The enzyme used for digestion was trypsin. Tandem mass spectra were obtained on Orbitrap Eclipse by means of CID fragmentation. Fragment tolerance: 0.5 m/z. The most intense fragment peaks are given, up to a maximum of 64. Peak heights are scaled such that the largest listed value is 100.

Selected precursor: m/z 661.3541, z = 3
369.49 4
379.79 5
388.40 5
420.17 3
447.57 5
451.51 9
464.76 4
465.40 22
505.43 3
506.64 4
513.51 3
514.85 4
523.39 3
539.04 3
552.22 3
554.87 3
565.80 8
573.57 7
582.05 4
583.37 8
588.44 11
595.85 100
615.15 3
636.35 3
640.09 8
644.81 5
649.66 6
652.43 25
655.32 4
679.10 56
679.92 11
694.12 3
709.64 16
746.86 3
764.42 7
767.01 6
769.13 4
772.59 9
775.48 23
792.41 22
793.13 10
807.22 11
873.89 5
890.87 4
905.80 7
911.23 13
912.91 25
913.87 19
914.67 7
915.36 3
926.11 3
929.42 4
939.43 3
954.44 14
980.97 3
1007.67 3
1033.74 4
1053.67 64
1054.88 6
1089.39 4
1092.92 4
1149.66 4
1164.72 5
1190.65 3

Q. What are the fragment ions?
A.
ion	m/z
y1+	451.51
y3+	679.10
y4+	792.41
y5+	929.42
y5++	465.40
y6++	514.85
y7++	588.44
b1+	420.17
b4+	807.22
b5+	954.44
b6+	1053.67
b7+	1190.65
b7++	595.85
b8++	652.43
b9++	709.64
y4-NH3+	775.48
y3+ 13C	679.92

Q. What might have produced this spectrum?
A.
  [TMTpro]-S[Formyl]EEEFVHINNK[TMTpro], 85%
  something unlisted, 15%

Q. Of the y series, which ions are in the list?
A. y1, y3, y4, y5, y6 and y7.

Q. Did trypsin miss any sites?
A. Zero missed sites.